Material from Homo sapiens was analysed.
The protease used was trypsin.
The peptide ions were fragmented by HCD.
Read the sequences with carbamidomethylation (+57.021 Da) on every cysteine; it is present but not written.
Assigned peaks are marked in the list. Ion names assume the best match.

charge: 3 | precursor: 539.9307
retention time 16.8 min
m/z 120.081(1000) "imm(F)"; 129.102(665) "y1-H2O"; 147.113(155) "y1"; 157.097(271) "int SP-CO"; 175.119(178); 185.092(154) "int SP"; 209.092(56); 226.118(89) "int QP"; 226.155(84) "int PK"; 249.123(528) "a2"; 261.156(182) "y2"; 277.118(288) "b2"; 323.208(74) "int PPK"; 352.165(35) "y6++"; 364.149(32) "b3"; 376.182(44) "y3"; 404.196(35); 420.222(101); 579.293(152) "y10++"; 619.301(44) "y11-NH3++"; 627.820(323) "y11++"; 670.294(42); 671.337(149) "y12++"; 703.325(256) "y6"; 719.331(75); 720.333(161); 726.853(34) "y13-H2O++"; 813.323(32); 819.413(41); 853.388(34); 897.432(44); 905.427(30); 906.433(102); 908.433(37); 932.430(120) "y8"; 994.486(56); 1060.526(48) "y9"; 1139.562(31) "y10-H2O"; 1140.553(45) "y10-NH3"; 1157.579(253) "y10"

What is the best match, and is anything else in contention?
FESPPKTQPTEDNK (very high, 99%)

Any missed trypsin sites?
Count: 1. Location: after K6.

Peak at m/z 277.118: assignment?
The peak at m/z 277.118 comes from b2, that is, the first 2 residues (FE), charge 1+.